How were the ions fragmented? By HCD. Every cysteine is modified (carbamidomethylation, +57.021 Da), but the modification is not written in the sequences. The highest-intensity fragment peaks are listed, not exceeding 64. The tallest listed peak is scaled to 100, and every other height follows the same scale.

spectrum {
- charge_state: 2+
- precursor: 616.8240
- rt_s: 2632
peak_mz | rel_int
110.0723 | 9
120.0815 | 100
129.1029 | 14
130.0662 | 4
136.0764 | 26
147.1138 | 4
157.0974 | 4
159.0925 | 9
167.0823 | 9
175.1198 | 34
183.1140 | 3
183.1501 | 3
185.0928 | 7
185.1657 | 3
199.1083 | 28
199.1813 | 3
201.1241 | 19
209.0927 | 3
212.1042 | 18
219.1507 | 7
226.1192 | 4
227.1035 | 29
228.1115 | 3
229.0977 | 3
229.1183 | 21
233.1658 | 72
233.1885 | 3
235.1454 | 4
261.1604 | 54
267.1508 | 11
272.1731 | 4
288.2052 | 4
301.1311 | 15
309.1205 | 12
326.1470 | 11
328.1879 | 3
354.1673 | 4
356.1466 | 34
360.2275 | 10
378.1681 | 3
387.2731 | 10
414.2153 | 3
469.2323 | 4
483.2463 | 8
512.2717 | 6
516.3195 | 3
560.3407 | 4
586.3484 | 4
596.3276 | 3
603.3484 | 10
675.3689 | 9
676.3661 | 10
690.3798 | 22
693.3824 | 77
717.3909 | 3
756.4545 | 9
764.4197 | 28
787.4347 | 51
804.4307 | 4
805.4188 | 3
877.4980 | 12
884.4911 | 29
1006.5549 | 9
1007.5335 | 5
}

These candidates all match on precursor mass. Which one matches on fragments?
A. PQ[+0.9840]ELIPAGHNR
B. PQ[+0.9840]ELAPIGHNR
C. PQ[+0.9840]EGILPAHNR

B fits best. Looking at matched b and y ions, we get 8 for A, 10 for B and 5 for C.

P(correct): 0.99
Peak identities:
* 110.0723 = imm. H
* 175.1198 = y1
* 199.1083 = a2
* 209.0927 = b2-18
* 227.1035 = b2
* 356.1466 = b3
* 469.2323 = b4
* 483.2463 = y4
* 596.3276 = y5
* 693.3824 = y6
* 764.4197 = y7
* 877.4980 = y8
* 1006.5549 = y9